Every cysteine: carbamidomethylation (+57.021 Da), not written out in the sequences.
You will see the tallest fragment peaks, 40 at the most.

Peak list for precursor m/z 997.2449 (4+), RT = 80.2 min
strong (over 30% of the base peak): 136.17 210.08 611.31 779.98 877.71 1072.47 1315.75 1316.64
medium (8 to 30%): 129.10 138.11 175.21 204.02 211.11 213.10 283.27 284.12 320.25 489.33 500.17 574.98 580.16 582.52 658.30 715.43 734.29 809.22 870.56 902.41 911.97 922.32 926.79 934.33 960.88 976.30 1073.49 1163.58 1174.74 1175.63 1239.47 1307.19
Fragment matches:
y4	489.33
y6	715.43
y9	1072.47
y21^2	1174.74
y24^2	1315.75
y24^3	877.71
b2	175.21
y1-H2O	129.10
b6-H2O	500.17
b8-H2O	658.30
b10-H2O	902.41
b13-H2O	1239.47
a3	204.02
immonium Y	136.17
y9 13C	1073.49
Best hit: SSGTGQGTPFSYSVPGQANEIVLLEAGHEPMELLINDK
Conf.: fairly confident, 90%
Mods: none; Formula: C174H273N45O60S; Calculated monoisotopic mass: 3984.9415 Da; Bond coverage: 6 of 37; Protein match: Neuronal pentraxin receptor (NPTXR, O95502); Measured neutral mass: 3984.950 Da; Order not shown by the fragments: G3-V14, P15-Q17, A18-E29, P30-E32, I35-K38

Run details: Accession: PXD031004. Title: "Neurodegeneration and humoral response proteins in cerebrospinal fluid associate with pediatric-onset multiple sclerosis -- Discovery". The material is from Homo sapiens. The sample was digested using trypsin. Acquired on Orbitrap Fusion. Low-resolution MS/MS; allow 0.5 m/z on fragment masses.